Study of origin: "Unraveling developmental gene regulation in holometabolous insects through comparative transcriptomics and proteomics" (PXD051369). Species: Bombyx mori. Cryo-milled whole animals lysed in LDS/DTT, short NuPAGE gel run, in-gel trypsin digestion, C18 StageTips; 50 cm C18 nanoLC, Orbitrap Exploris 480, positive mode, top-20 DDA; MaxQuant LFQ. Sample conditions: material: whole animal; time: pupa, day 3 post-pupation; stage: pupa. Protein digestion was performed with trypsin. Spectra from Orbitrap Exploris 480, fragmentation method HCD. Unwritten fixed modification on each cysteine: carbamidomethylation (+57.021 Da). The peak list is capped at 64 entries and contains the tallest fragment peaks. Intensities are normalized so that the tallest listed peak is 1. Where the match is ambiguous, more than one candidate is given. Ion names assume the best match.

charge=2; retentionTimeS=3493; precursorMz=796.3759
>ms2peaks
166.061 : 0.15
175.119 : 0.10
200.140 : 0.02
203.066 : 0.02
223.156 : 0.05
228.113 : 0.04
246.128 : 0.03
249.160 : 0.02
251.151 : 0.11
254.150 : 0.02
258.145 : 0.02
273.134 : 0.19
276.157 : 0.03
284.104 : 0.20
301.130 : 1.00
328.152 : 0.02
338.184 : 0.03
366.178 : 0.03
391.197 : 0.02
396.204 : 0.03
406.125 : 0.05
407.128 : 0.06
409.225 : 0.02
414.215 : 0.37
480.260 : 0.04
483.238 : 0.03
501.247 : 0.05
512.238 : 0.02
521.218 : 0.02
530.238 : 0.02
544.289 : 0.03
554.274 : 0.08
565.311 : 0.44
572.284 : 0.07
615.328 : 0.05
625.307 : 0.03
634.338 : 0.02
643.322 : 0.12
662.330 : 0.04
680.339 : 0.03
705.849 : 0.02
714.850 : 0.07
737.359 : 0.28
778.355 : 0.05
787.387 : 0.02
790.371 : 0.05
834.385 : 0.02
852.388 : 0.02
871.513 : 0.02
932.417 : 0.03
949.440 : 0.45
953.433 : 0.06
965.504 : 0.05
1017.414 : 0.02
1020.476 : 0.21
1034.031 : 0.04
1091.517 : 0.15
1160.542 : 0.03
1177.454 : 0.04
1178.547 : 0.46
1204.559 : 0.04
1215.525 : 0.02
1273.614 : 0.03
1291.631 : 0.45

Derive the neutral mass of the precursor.
The calculation (m/z − 1.00728) × 2 returns 1590.737 Da.

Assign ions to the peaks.
175.119: y1, 223.156: int. HL-28, 251.151: int. HL, 273.134: a2, 301.130: b2, 338.184: y2, 391.197: int. GGLY, 396.204: b3-18, 414.215: b3, 483.238: b4-18, 501.247: b4, 544.289: a5, 554.274: b5-18, 565.311: y5, 572.284: b5, 615.328: a6, 625.307: b6-18, 643.322: b6, 680.339: y6, 705.849: y14-18^2+, 714.850: y14^2+, 737.359: y7, 852.388: y8, 932.417: y9-17, 949.440: y9, 1020.476: y10, 1091.517: y11, 1160.542: y12-18, 1178.547: y12, 1273.614: y13-18, 1291.631: y13

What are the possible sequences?
YHLSAAPDGN[Deamidated]GGLYR
Posterior probability: 0.99
Also possible: nothing close

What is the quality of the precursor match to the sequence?
Referenced to the computed m/z of 796.3786, the error is -3.4 ppm.

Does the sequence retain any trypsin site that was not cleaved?
Missed sites: 0.

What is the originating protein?
UDP-N-acetylglucosamine diphosphorylase (101746744, A0A089PRC4), residues 212 to 226.

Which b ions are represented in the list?
b2, b3, b4, b5 and b6.